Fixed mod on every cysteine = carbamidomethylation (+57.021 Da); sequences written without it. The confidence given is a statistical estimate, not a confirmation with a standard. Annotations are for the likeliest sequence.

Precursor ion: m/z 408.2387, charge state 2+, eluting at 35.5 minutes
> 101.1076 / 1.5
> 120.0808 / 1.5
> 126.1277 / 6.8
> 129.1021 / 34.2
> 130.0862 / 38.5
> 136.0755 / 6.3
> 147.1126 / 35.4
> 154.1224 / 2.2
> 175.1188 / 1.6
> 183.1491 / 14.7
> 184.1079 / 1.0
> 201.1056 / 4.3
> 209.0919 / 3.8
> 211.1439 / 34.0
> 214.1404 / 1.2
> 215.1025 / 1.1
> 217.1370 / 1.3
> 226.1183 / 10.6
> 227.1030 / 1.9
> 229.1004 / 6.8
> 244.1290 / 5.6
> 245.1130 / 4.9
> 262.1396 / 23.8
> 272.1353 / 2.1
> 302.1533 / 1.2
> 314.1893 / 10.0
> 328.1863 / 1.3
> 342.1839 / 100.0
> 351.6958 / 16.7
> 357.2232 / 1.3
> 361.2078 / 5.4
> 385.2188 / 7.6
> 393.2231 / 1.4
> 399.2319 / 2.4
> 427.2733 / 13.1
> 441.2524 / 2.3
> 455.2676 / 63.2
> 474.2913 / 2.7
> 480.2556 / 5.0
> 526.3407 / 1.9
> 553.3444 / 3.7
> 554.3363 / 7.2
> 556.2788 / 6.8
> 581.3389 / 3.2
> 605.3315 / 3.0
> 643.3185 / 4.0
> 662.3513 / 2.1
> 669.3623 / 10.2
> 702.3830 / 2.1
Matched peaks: -
Best hit: none found
Measured neutral mass: 814.463 Da

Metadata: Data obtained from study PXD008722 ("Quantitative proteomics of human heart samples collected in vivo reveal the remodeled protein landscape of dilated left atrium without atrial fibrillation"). The sample material stems from Homo sapiens. The sample: material: right atrium biopsy; clinical group: mitral valve regurgitation; fraction: 1. Digestion enzyme: trypsin. The measurements used Q Exactive as the mass spectrometer and HCD for fragmentation.